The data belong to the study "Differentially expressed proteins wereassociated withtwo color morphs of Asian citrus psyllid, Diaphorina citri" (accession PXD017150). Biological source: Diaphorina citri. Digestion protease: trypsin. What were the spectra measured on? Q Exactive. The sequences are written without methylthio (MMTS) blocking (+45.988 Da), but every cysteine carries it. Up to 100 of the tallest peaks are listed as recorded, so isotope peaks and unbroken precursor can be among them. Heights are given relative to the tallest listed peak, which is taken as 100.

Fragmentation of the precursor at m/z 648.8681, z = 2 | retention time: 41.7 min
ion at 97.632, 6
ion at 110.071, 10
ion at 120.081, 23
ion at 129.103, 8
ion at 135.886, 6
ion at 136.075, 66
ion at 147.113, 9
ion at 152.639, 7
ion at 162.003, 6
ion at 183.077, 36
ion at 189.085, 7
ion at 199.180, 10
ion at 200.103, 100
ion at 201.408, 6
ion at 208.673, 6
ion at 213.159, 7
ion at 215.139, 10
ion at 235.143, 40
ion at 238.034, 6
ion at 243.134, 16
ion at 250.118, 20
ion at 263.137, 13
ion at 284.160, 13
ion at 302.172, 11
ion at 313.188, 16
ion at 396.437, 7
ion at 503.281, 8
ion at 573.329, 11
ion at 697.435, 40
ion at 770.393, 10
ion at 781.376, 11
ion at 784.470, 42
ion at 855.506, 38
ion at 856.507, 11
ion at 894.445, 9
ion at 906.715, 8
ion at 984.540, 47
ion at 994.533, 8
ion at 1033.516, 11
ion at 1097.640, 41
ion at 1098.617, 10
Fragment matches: 697.435: y6, 784.470: y7, 855.506: y8, 984.540: y9, 1097.640: y10, 200.103: b2, 313.188: b3, 183.077: b2-17, 215.139: LE-28 internal, 243.134: LE internal, 856.507: y8+i
Best candidate: AQLEASPLAQLR (prob. 0.90)
Modified residues: none; Precursor error: +1.5 ppm; Cleavages seen: 5 of 11; Organism: Diaphorina citri